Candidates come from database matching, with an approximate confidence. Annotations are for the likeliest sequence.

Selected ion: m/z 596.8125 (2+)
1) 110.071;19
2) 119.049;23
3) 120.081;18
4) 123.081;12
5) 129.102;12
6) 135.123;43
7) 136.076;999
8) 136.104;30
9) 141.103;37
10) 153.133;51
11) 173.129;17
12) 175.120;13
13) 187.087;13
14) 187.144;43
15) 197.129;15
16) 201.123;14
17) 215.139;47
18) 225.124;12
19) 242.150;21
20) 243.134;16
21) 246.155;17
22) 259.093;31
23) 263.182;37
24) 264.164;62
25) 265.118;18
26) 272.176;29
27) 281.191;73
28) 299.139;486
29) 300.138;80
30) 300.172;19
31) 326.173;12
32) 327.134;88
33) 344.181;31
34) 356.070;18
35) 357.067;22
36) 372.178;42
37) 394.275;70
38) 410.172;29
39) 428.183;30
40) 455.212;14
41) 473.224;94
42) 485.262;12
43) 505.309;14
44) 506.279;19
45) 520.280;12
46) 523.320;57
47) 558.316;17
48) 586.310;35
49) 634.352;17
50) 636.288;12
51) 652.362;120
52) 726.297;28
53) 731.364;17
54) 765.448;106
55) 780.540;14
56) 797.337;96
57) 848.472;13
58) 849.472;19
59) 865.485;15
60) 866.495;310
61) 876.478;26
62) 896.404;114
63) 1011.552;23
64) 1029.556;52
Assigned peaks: 135.123 [y1-H2O], 136.076 [Imm-Y], 136.104 [y1-NH3], 153.133 [y1], 187.144 [internal TL-CO], 197.129 [internal TL-H2O], 215.139 [internal TL], 225.124 [internal LE-H2O], 242.150 [internal IQ], 243.134 [internal LE], 259.093 [internal EE], 263.182 [y2-H2O], 264.164 [y2-NH3], 265.118 [internal YT], 281.191 [y2], 299.139 [a2], 326.173 [internal TLE-H2O], 327.134 [b2], 344.181 [internal TLE], 372.178 [internal LEE], 394.275 [y3], 410.172 [b3-H2O], 428.183 [b3], 473.224 [internal TLEE], 485.262 [internal LEEI], 505.309 [y4-H2O], 506.279 [y8-H2O++], 523.320 [y4], 634.352 [y5-H2O], 652.362 [y5], 765.448 [y6], 849.472 [y7-NH3], 866.495 [y7], 1011.552 [y8-H2O], 1029.556 [y8]
Likeliest peptide: YYTLEEIQK[Label:13C(6)] (99%)
PTMs: a heavy SILAC label on K9
Elemental formula: C49[13C]6H83N11O18
Precursor mass error: -1.2 ppm
Intensity explained: 80%
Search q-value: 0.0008
Protein: Cytochrome b5 (Cyb5a, P56395)
Organism: Mus musculus
Residues the ladder does not order: none

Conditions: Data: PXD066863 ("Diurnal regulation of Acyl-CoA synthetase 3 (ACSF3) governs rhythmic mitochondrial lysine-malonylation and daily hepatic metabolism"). This sample is of Mus musculus origin. Recorded for this sample: material: liver; genotype: Acsf3 knockdown (sh-Acsf3); time: 21 hour; extract: anti-malonyl-lysine antibody enrichment; spike-in: heavy SILAC liver reference mix. Enzyme: trypsin. Instrument: Orbitrap Exploris 480 (fragmentation by HCD).